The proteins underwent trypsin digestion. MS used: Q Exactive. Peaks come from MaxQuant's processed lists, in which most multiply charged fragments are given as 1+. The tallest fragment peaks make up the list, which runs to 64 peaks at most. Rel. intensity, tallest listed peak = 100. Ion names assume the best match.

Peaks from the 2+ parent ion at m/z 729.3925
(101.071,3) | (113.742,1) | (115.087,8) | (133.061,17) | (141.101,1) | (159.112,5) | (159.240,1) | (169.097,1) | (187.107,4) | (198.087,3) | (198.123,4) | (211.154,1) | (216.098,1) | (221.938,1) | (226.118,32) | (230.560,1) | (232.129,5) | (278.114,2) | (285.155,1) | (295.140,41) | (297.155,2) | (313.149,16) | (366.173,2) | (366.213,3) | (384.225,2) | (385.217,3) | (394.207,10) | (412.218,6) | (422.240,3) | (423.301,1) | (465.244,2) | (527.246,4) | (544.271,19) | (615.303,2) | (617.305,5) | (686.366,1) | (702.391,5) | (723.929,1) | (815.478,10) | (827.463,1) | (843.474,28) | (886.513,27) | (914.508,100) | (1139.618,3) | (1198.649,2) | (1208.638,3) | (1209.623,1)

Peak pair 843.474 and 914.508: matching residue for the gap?
Here the gap is 71.034, a match for alanine (A) with its residue mass of 71.037.

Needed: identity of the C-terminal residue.
Residue: asparagine (N).

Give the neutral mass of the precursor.
That works out to 1456.770 Da: (m/z − 1.00728) × 2.

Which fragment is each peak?
133.06: y1 +N; 232.13: y2 +V; 544.27: y5 +PQS; 615.30: y6 +A; 385.22: b3 +RVE; 617.31: b5 +MT; 843.47: b7 +IL; 422.24: b7++; 914.51: b8 +A; 1139.62: b10 +PQ; 527.25: y5-NH3; 1208.64: b11-H2O; 1209.62: b11-NH3; 815.48: a7; 886.51: a8; 141.10: int AP-CO; 159.11: int SV-CO; 169.10: int AP; 187.11: int SV; 198.09: int QS-H2O; 198.12: int PQ-CO; 216.10: int QS; 226.12: int PQ; 295.14: int PQS-H2O; 297.16: int APQ; 313.15: int PQS; 412.22: int PQSV; 101.07: immonium Q

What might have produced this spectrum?
RVEMTILAPQSVN
Assignment confidence: 99%

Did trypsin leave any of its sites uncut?
1 missed, following R1.

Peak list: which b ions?
b3, b5, b7, b8 and b10.

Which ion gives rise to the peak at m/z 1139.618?
Ion: b10. m/z: 1139.618. Corresponds to the first 10 residues (RVEMTILAPQ), charge 1+.

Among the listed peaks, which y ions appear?
y1, y2, y5 and y6.